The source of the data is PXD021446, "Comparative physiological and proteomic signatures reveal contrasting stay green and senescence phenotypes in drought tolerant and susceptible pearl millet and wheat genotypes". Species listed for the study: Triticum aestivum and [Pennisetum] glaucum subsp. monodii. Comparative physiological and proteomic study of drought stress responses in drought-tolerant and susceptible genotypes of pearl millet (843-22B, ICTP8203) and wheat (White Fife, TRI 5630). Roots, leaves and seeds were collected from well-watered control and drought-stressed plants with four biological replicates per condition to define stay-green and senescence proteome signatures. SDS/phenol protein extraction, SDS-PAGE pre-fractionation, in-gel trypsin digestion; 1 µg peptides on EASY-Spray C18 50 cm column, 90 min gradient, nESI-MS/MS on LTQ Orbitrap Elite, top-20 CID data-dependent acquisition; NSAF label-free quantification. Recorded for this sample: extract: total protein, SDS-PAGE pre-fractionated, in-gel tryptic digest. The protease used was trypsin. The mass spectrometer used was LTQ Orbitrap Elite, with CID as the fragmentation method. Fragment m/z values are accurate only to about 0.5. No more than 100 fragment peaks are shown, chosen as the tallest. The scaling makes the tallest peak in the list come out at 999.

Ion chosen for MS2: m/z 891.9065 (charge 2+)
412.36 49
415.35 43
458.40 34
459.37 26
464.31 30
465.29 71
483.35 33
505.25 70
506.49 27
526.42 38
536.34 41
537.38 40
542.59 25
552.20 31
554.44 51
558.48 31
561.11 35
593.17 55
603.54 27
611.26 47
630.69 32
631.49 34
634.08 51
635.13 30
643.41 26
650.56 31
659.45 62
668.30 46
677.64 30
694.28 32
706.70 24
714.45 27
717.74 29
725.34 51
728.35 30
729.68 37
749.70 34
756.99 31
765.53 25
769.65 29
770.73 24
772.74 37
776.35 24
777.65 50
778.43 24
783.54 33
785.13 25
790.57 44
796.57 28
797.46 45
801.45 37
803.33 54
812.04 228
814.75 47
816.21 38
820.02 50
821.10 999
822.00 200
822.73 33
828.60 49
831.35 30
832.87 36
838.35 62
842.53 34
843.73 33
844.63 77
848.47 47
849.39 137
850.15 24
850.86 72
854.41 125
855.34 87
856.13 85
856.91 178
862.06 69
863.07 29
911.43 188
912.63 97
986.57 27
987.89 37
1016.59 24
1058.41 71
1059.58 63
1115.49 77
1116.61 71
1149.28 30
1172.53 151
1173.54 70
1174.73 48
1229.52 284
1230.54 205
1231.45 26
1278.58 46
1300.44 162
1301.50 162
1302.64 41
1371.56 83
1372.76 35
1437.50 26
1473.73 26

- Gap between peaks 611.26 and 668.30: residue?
  That is a gap of 57.04, so it matches glycine (G) (residue mass 57.02).

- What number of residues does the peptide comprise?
  20 residues long.

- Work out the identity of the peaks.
  412.36 = b5, 465.29 = b6-H2O, 483.35 = b6, 505.25 = y5, 536.34 = b7-H2O, 554.44 = b7, 611.26 = b8, 668.30 = b9, 725.34 = b10, 797.46 = y7, 812.04 = y18-H2O^2, 821.10 = y18^2, 854.41 = y8, 855.34 = y8 13C, 911.43 = y9, 912.63 = y9 13C, 986.57 = b13, 1058.41 = y10, 1115.49 = y11, 1172.53 = y12, 1173.54 = y12 13C, 1229.52 = y13, 1230.54 = y13 13C, 1278.58 = b15, 1300.44 = y14, 1301.50 = y14 13C, 1371.56 = y15

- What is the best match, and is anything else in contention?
  #1 AAPATAAGGGFGGYESAGDR	99%

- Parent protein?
  RHOMBOID-like protein (LOC123104484, A0A3B6KM16, Triticum aestivum), residues 11 to 30.